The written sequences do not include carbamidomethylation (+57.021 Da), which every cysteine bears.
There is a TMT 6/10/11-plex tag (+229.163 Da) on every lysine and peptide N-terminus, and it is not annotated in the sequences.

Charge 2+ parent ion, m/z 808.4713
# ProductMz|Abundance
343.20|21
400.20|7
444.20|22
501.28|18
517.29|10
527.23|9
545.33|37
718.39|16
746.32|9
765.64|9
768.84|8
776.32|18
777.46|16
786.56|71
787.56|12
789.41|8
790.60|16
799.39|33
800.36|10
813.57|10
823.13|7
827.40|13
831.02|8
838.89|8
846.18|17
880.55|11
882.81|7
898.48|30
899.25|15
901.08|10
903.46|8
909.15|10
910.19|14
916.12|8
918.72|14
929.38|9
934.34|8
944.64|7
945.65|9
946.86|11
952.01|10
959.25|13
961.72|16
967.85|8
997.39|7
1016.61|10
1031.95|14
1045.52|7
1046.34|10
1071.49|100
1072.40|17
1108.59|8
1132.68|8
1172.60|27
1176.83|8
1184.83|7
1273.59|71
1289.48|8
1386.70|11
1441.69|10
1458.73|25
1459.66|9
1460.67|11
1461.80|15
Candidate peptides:
1) LTTPANAPIGLYR (prob. 99%)
Formula: C71[13C]4H123N18[15N]O20 | Matched intensity: 44% | Backbone bonds with an ion: 8 of 12 | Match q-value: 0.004 | Protein: Protein-glutamine gamma-glutamyltransferase 2 (TGM2, P21980) | Cleavage: one end was not made by the enzyme
Labelled peaks: 343.20 b1; 444.20 b2; 517.29 a3; 527.23 b3-H2O; 545.33 b3; 718.39 y6; 789.41 y7; 799.39 precursor-H2O++; 827.40 b6; 880.55 b7-H2O; 898.48 b7; 903.46 y8; 1071.49 y10; 1072.40 y10 M+1; 1108.59 b9; 1172.60 y11; 1273.59 y12; 1441.69 b12

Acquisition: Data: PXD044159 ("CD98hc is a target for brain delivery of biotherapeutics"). This sample is of Homo sapiens origin. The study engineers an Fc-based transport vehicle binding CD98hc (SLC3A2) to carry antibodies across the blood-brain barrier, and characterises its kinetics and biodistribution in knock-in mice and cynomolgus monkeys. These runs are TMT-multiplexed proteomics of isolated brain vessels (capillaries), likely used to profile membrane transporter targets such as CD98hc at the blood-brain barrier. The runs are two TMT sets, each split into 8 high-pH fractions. Brain capillaries lysed in DDM buffer, sonicated, reduced/alkylated, TCA-precipitated, LysC/trypsin digested, TMT 10-plex labelled, pooled, high-pH reversed-phase fractionated into 8 fractions; LC-MS2/MS3 on Orbitrap Fusion. Digested with trypsin. Instrument and fragmentation method: Orbitrap Fusion, CID. MS2 resolution: low (0.5 m/z tolerance).